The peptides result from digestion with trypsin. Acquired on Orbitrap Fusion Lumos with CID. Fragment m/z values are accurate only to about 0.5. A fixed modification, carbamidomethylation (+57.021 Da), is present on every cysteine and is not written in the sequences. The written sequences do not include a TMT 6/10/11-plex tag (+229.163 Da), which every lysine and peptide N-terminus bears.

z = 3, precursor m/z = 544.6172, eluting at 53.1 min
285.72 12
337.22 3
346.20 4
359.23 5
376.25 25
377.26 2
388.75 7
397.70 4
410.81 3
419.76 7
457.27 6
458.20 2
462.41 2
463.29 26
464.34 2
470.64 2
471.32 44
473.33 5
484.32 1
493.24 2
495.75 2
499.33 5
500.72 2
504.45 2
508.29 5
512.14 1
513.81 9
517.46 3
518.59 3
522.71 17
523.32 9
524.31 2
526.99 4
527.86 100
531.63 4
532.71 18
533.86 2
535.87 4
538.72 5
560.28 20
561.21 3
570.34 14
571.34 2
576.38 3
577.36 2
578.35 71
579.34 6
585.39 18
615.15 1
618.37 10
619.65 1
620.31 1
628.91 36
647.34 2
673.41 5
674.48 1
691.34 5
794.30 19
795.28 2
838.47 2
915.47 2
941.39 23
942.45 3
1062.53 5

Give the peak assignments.
y1 +K (376.25); y2 +S (463.29); y3 +D (578.35); y4 +L (691.34); y4++ (346.20); y5 +F (838.47); y5++ (419.76); b2 +QD (473.33); b3 +S (560.28); b4 +S (647.34); b5 +M(ox) (794.30); b5++ (397.70); b6 +F (941.39); b6++ (471.32); b7++ +L (527.86); b8++ +D (585.39); b9++ +S (628.91); y1-NH3 (359.23); y4-H2O (673.41); b5-H2O++ (388.75); b8-H2O++ (576.38); y1 iso1 (377.26); y2 iso1 (464.34); b3 iso1 (561.21); y3 iso1 (579.34); y4-H2O iso1 (674.48); b5 iso1 (795.28); b6 iso1 (942.45)

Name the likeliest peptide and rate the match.
1. QDSSM(ox)FLDSK [99%]